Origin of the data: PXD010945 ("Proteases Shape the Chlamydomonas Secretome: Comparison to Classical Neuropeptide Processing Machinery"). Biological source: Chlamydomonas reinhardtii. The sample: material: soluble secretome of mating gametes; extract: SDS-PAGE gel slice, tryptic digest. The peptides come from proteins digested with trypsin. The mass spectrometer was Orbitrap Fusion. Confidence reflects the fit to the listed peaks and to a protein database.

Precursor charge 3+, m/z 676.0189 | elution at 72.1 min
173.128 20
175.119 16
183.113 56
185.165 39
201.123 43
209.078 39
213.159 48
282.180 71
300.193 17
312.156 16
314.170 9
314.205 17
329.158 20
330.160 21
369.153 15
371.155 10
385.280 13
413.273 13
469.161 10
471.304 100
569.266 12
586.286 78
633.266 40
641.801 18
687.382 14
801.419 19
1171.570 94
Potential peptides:
1. VTVLVVDEPGTDNTDPAKR: 90%
PTMs: none
Molecular formula: C86H144N24O32
Calculated mass: 2025.0378 Da
Intensity explained: 80%
Cleavages seen: 8 of 18
Labelled peaks: 173.128 = a2, 175.119 = y1, 183.113 = b2-H2O, 185.165 = int VL-CO, 201.123 = b2, 213.159 = int VL, 282.180 = b3-H2O, 300.193 = b3, 314.170 = int VVD, 314.205 = int TVL, 371.155 = int PGTD, 385.280 = a4, 413.273 = b4, 471.304 = y4, 586.286 = y11^2, 641.801 = y12-H2O^2, 687.382 = y6, 801.419 = y7, 1171.570 = y11